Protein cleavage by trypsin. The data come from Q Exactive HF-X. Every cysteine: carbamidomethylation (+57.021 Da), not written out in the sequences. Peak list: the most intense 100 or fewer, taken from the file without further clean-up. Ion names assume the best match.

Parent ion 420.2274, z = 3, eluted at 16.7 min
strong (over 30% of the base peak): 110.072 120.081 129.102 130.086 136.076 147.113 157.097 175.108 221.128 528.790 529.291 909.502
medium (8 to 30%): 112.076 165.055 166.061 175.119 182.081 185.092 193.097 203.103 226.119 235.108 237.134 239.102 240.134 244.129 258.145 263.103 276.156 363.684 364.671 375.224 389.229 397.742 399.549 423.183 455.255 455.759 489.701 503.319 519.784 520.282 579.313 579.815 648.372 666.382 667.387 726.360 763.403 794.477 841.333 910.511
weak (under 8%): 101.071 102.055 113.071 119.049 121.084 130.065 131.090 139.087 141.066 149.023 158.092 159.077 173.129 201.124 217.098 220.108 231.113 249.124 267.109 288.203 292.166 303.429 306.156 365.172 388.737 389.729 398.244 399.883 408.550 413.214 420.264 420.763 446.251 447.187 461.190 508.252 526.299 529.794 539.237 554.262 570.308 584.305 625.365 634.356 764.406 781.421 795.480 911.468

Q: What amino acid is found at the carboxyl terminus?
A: K = lysine.

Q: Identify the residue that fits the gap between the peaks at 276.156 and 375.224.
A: The residue mass of valine (V) is 99.068, which matches the gap of 99.068.

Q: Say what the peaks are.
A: 147.113 = y1 +K | 276.156 = y2 +E | 375.224 = y3 +V | 503.319 = y4 +K | 666.382 = y5 +Y | 794.477 = y6 +K | 397.742 = y6²⁺ | 909.502 = y7 +D | 455.255 = y7²⁺ | 528.790 = y8²⁺ +F | 579.313 = y9²⁺ +T | 203.103 = b2 +TT | 129.102 = y1-H2O | 130.086 = y1-NH3 | 258.145 = y2-H2O | 648.372 = y5-H2O | 388.737 = y6-H2O²⁺ | 389.229 = y6-NH3²⁺ | 446.251 = y7-H2O²⁺ | 519.784 = y8-H2O²⁺ | 570.308 = y9-H2O²⁺ | 185.092 = b2-H2O | 447.187 = b4-H2O | 175.108 = a2 | 221.128 = int. TF-CO | 231.113 = int. TF-H2O | 235.108 = int. FD-CO | 244.129 = int. DK | 249.124 = int. TF | 263.103 = int. FD | 292.166 = int. KY | 420.264 = int. KYK | 554.262 = int. FDKY | 102.055 = imm E | 120.081 = imm F | 136.076 = imm Y | 121.084 = imm F 13C | 131.090 = y1-NH3 13C | 389.729 = y6-NH3²⁺ 13C | 398.244 = y6²⁺ 13C | 455.759 = y7²⁺ 13C | 520.282 = y8-H2O²⁺ 13C | 529.291 = y8²⁺ 13C | 529.794 = y8²⁺ 13C2 | 579.815 = y9²⁺ 13C | 667.387 = y5 13C | 795.480 = y6 13C | 910.511 = y7 13C

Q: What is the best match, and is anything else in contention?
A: TTFDKYKVEK
How sure: 0.99

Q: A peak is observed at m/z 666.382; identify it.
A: The ion y5 accounts for m/z 666.382: the last 5 residues (YKVEK), charge 1+.

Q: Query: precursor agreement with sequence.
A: theoretical_mz=420.2274; error=-0.1 ppm.

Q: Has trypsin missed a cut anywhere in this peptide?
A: No cut occurred after K5 and K7, so the count is 2.

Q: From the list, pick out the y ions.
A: y1, y2, y3, y4, y5, y6, y7, y8 and y9.